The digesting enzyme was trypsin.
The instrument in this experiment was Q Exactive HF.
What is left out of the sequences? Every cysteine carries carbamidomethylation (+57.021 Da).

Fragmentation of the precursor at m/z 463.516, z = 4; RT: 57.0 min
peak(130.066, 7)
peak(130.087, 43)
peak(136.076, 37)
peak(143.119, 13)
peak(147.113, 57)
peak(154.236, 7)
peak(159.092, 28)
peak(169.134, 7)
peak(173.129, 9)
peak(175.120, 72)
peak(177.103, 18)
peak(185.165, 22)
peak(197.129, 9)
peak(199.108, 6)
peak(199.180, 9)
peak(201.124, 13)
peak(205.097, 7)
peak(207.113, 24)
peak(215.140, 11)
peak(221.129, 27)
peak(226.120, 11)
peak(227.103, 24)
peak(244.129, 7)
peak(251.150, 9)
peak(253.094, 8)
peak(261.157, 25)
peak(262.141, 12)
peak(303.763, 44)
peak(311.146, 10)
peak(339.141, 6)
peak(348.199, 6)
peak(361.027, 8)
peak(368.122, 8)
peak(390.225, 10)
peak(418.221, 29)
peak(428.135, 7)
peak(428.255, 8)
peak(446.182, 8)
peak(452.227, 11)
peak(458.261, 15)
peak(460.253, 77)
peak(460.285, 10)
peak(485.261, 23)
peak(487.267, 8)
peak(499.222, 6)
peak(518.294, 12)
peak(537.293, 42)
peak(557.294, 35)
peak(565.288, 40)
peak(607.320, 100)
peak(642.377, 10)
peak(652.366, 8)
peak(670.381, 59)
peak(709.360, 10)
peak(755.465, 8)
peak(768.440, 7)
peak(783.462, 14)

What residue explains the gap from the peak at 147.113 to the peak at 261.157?
Observed 114.044, residue mass 114.043, matched to asparagine (N).

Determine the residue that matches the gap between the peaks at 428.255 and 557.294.
Gap of 129.039 observed, consistent with residue mass 129.043 for glutamate (E).

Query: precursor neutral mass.
(m/z − 1.00728) × 4 = 1850.035 Da.

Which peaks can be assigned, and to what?
* 147.113 = y_1 +K
* 261.157 = y_2 +N
* 518.294 = y_4 +KE
* 768.440 = y_6 +HL
* 485.261 = y_9++ +GGS
* 428.255 = b_4
* 557.294 = b_5 +E
* 670.381 = b_6 +L
* 783.462 = b_7 +L
* 130.087 = y_1-NH3
* 244.129 = y_2-NH3
* 652.366 = b_6-H2O
* 755.465 = a_7
* 339.141 = int. GGSH

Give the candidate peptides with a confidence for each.
KGLEELLVGGSHLKENK
Reliability: very strong, 99%

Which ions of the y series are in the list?
y1, y2, y4, y6 and y9.

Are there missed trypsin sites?
Yes; the enzyme missed 2, after K1 and K14.

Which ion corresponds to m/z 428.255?
Ion b_4 is the peak at m/z 428.255: the first 4 residues (KGLE), charge 1+.

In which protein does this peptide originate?
Collagen alpha-1(VI) chain (COL6A1, A0A3Q2KM06), residues 135 to 151.